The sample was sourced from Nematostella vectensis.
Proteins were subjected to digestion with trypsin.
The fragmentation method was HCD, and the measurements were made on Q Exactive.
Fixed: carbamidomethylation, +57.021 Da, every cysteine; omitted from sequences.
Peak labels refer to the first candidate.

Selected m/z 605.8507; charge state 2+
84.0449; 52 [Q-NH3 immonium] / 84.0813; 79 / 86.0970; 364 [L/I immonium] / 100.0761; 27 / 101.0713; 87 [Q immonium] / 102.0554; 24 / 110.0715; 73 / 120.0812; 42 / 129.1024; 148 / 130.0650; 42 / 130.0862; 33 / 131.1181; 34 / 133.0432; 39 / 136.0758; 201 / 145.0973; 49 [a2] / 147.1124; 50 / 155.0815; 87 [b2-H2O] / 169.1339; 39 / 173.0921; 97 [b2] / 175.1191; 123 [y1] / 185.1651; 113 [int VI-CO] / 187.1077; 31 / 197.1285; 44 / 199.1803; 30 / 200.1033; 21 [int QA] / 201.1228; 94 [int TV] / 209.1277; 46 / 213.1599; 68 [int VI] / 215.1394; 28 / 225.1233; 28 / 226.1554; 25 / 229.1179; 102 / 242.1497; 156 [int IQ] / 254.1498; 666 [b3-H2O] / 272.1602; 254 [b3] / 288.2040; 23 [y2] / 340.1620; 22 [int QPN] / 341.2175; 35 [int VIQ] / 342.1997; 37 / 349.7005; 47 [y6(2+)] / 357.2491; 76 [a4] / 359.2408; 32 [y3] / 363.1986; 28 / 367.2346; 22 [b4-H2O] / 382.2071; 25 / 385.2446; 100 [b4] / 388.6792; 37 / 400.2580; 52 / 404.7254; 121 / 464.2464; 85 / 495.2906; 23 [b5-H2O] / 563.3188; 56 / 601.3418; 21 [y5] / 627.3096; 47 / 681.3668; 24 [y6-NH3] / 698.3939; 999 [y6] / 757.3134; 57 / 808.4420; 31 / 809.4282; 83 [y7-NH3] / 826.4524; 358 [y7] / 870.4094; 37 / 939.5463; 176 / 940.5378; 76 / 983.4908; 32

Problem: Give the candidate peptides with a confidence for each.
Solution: ATVIQPNQAIR - confident, 99%

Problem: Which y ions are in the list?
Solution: y1, y2, y3, y5, y6 and y7.

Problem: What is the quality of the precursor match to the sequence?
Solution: The expected m/z is 605.8488, making the error +3.2 ppm.